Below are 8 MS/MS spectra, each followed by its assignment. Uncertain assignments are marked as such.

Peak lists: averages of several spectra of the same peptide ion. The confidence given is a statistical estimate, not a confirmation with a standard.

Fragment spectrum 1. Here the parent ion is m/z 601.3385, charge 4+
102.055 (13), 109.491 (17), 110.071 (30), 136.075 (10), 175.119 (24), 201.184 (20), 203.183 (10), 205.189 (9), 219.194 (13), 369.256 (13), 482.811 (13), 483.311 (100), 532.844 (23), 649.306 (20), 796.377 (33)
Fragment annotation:
* 175.119 = y1 +R
* 649.306 = y5
* 796.377 = y6 +F
* 369.256 = b1++ +[iTRAQ8plex]-K[iTRAQ8plex]
* 483.311 = b3++ +LD
* 532.844 = b4++ +V
* 102.055 = immonium E
Leading candidate: [iTRAQ8plex]-K[iTRAQ8plex]LDVISNEVFSNC[Carbamidomethyl]LR (prob. 0.90)
Share of listed intensity explained: 65% | Source protein: Fructose-1,6-bisphosphatase 1, chloroplastic (CFBP1, P25851) | Residues: 142-156

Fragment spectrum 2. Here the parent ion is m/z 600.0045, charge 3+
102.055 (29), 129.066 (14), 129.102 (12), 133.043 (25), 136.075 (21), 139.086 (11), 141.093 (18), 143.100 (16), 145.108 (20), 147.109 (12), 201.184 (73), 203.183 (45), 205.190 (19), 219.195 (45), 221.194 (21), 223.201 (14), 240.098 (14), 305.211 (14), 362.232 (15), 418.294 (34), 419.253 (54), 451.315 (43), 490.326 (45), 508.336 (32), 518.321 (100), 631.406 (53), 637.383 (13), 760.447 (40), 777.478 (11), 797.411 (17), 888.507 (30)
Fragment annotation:
* 451.315 = y1 +K[iTRAQ8plex]
* 508.336 = y2 +G
* 637.383 = y3 +E
* 797.411 = y4 +C[Carbamidomethyl]
* 362.232 = b1 +[iTRAQ8plex]-G
* 419.253 = b2 +G
* 518.321 = b3 +V
* 631.406 = b4 +L
* 760.447 = b5 +E
* 888.507 = b6 +Q
* 490.326 = a3
* 102.055 = immonium E
* 133.043 = immonium C(cam)
* 305.211 = whole tag
Leading candidate: [iTRAQ8plex]-GGVLEQIC[Carbamidomethyl]EGK[iTRAQ8plex] (prob. 0.99)
Share of listed intensity explained: 56% | Source protein: Glyoxylate/succinic semialdehyde reductase 1 (GLYR1, Q9LSV0) | Residues: 78-88

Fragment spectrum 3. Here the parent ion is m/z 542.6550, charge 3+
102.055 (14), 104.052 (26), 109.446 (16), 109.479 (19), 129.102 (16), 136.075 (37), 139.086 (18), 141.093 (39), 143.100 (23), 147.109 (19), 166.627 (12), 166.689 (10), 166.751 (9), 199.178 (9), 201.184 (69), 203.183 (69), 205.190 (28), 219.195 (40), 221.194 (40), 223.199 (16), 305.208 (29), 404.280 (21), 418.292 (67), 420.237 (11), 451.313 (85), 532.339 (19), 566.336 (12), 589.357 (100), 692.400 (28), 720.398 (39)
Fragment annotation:
* 451.313 = y1 +K[iTRAQ8plex]
* 566.336 = y2 +D
* 418.292 = b1 +[iTRAQ8plex]-L
* 532.339 = b2 +N
* 589.357 = b3 +G
* 720.398 = b4 +M
* 692.400 = a4
* 104.052 = immonium M
* 305.208 = whole tag
Leading candidate: [iTRAQ8plex]-LNGMLLNDK[iTRAQ8plex] (prob. 0.99)
Share of listed intensity explained: 43%

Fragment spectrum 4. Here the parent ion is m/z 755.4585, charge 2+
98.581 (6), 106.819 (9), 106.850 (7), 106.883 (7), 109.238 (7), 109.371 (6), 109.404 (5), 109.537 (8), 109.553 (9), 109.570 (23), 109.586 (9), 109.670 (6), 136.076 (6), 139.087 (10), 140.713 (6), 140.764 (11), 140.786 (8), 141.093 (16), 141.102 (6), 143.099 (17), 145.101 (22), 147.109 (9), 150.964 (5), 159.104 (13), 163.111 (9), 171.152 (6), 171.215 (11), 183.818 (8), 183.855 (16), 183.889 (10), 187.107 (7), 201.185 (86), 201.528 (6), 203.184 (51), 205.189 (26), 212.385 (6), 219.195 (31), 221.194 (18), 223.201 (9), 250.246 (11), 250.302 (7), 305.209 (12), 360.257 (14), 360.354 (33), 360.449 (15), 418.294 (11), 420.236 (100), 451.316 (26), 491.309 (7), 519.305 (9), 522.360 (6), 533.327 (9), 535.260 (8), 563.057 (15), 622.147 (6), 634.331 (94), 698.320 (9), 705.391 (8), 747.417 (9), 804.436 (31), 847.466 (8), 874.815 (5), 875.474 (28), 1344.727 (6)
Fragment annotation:
* 451.316 = y1 +K[iTRAQ8plex]
* 420.236 = b1 +[iTRAQ8plex]-D
* 519.305 = b2 +V
* 634.331 = b3 +D
* 747.417 = b4 +I
* 804.436 = b5 +G
* 875.474 = b6 +A
* 491.309 = a2
* 847.466 = a6
* 305.209 = whole tag
Leading candidate: [iTRAQ8plex]-DVDIGALAK[iTRAQ8plex] (prob. 0.99)
Share of listed intensity explained: 32% | Source protein: Cell division control protein 48 homolog A (CDC48A, P54609) | Residues: 673-681

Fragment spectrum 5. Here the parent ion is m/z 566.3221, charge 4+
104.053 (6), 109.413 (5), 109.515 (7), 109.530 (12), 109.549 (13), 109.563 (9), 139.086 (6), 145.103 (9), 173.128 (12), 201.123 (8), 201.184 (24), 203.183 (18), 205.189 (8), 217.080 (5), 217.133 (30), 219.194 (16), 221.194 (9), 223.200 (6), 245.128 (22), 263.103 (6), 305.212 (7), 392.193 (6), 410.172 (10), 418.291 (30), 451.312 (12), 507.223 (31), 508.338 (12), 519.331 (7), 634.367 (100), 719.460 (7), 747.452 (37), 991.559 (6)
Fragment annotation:
* 451.312 = y1 +K[iTRAQ8plex]
* 508.338 = y2 +G
* 418.291 = b1 +[iTRAQ8plex]-L
* 519.331 = b2 +T
* 634.367 = b3 +D
* 747.452 = b4 +L
* 991.559 = b6 +PF
* 719.460 = a4
* 173.128 = int SI-CO
* 201.123 = int SI
* 217.080 = int TD
* 217.133 = int PF-CO
* 245.128 = int PF
* 263.103 = int FD
* 392.193 = int PFF
* 410.172 = int FFD
* 507.223 = int PFFD
* 104.053 = immonium M
* 305.212 = whole tag
Leading candidate: [iTRAQ8plex]-LTDLPFFDLMSIGGK[iTRAQ8plex] (prob. 0.99)
Share of listed intensity explained: 71% | Source protein: Protoporphyrinogen oxidase 1, chloroplastic (PPOX1, P55826) | Residues: 159-173

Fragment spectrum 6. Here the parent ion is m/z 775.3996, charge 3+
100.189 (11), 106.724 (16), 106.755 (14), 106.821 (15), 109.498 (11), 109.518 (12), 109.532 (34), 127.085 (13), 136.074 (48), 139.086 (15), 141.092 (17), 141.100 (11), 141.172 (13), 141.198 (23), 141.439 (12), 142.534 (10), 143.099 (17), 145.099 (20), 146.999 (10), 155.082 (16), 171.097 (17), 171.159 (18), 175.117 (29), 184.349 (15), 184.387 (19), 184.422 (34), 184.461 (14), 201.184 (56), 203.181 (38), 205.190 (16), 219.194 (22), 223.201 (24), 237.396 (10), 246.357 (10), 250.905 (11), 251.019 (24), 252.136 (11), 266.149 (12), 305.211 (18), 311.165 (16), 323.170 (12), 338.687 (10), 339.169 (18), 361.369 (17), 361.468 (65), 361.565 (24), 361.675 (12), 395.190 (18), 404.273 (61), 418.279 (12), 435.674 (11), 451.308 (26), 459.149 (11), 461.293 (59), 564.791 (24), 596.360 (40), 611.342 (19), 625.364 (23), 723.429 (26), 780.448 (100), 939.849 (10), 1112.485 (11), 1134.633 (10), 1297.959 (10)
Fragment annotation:
* 451.308 = y1 +K[iTRAQ8plex]
* 611.342 = y2 +C[Carbamidomethyl]
* 404.273 = b1 +[iTRAQ8plex]-V
* 461.293 = b2 +G
* 723.429 = b4 +YV
* 780.448 = b5 +G
* 596.360 = a3
* 266.149 = int PPA
* 323.170 = int GPPA
* 395.190 = int PPAE
* 136.074 = immonium Y
* 305.211 = whole tag
Leading candidate: [iTRAQ8plex]-VGYVGPPAEFNYDC[Carbamidomethyl]K[iTRAQ8plex] (prob. 0.90)
Share of listed intensity explained: 32% | Source protein: NADH dehydrogenase [ubiquinone] iron-sulfur protein 1, mitochondrial (EMB1467, Q9FGI6) | Residues: 469-483

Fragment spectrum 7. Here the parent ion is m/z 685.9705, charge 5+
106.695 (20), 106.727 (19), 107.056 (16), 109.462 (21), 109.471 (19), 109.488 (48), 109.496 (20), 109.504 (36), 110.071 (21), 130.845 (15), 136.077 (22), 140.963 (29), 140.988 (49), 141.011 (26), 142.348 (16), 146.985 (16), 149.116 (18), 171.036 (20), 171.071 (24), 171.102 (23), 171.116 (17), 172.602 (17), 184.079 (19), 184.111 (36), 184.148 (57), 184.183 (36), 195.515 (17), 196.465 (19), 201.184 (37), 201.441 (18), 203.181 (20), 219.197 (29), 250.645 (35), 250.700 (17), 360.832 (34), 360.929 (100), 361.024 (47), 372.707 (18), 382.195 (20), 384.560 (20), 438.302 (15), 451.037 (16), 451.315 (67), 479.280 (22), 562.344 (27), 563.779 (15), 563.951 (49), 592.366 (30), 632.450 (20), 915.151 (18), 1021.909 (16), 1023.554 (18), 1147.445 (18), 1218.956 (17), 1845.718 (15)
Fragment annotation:
* 451.315 = y1 +K[iTRAQ8plex]
* 479.280 = b2 +[iTRAQ8plex]-SS
* 592.366 = b3 +L
* 1023.554 = b7
* 562.344 = y2-NH3
* 110.071 = immonium H
Leading candidate: [iTRAQ8plex]-SSLC[Carbamidomethyl]TVAILGVDEPFHFLDQEAIQK[iTRAQ8plex] (prob. 0.60) / something else (prob. 0.40)

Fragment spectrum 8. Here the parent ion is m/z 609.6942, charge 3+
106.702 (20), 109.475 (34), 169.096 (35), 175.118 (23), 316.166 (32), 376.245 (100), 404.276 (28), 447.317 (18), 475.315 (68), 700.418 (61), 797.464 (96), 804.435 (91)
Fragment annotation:
* 175.118 = y1 +R
* 700.418 = y6
* 797.464 = y7 +P
* 376.245 = b1 +[iTRAQ8plex]-A
* 475.315 = b2 +V
* 804.435 = b5 +VDD
* 447.317 = a2
* 169.096 = int PA
* 316.166 = int PAF
Leading candidate: [iTRAQ8plex]-AVVDDILPPAFLPR (prob. 0.90)
Share of listed intensity explained: 86% | Source protein: MA3 DOMAIN-CONTAINING TRANSLATION REGULATORY FACTOR 3 (MRF3, Q8W4Q4) | Residues: 221-234

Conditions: In terms of species, the sample is from Arabidopsis thaliana. Ion dissociation was performed by HCD.